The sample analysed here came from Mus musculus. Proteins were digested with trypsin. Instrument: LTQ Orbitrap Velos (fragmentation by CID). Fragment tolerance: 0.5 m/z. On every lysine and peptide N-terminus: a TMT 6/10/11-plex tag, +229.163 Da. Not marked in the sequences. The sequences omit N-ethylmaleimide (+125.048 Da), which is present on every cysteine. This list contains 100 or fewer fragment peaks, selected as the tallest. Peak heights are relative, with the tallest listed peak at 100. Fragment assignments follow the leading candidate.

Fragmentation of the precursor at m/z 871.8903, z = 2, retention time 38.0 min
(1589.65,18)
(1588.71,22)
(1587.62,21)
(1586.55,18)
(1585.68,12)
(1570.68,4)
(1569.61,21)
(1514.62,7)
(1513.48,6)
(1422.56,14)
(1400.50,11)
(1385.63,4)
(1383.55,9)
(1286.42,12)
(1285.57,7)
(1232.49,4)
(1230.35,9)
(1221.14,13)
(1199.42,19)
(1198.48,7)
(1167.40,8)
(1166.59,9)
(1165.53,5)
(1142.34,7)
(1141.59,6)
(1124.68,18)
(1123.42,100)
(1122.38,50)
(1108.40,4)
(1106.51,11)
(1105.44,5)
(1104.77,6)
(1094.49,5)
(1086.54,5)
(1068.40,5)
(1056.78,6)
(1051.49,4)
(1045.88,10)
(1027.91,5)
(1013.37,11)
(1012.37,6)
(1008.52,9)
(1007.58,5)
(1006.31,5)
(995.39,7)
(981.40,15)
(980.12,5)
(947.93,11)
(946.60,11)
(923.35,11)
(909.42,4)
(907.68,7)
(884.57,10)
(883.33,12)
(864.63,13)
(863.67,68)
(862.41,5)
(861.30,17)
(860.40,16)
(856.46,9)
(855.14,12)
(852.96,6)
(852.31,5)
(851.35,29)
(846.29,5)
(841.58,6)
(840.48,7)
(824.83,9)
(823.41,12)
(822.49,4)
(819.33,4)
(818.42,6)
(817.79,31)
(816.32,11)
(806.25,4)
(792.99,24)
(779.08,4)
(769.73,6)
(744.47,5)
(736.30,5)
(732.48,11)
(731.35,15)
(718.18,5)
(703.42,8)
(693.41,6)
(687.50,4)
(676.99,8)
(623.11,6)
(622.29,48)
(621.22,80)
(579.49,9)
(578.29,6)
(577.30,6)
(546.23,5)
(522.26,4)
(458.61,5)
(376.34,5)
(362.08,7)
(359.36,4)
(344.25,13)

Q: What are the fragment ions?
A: 621.22 is y4 | 736.30 is y5 +D | 883.33 is y6 +F | 1012.37 is y7 +E | 1198.48 is y9 +GE | 1285.57 is y10 +S | 344.25 is b1 +N | 731.35 is b5 | 860.40 is b6 +E | 1007.58 is b7 +F | 1122.38 is b8 +D | 718.18 is y5-H2O | 995.39 is y7-NH3 | 1123.42 is y8-H2O | 1105.44 is b8-NH3 | 703.42 is a5 | 1094.49 is a8 | 863.67 is parent-NH3 2+

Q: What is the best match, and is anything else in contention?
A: NNSGEEFDCAFR (very high)

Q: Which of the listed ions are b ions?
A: b1, b5, b6, b7 and b8.

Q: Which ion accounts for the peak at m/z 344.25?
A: m/z 344.25 is labelled b1, which refers to the first residue (N), charge 1+.

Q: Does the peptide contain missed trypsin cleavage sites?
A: No, none.

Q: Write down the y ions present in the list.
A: y4, y5, y6, y7, y9 and y10.